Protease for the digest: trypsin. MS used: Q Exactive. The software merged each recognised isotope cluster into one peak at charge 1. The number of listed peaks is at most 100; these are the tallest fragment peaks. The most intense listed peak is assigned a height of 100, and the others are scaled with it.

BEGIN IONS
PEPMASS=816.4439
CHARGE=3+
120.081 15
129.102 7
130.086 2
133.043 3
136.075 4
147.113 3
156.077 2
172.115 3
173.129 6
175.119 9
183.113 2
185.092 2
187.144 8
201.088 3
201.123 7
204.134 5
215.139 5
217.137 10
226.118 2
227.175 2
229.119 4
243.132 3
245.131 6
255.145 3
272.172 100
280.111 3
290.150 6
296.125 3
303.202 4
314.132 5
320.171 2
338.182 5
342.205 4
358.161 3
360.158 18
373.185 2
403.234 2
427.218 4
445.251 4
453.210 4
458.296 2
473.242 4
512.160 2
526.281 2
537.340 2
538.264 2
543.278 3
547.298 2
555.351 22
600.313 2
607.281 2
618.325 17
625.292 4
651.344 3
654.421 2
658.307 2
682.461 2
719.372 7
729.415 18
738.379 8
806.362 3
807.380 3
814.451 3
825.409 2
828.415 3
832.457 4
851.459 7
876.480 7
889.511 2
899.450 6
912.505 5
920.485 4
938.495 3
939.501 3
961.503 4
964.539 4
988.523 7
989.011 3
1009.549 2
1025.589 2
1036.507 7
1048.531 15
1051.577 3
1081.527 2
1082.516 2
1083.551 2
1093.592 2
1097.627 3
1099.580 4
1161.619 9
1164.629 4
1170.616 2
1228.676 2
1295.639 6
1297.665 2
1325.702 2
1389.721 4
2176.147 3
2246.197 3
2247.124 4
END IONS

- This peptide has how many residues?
  Residue count: 23.

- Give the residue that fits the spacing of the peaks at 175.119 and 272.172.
  The residue mass of proline (P) is 97.053, which matches the gap of 97.053.

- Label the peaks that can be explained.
  175.119 y1 +R, 272.172 y2 +P, 814.451 y7, 1099.580 y10 +GLD, 1170.616 y11 +A, 201.123 b2 +TV, 338.182 b3 +H, 453.210 b4 +D, 625.292 b6 +TA, 738.379 b7 +L, 851.459 b8 +L, 964.539 b9 +L, 1093.592 b10 +E, 547.298 b10 2+, 1164.629 b11 +A, 2176.147 b21, 255.145 y2-NH3, 183.113 b2-H2O, 320.171 b3-H2O, 607.281 b6-H2O, 173.129 a2

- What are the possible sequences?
  - TVHDTALLLEAIAGLDKEGLDPR - 0.99

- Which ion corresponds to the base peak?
  m/z 272.172 is labelled y2, which refers to the last 2 residues (PR), charge 1+.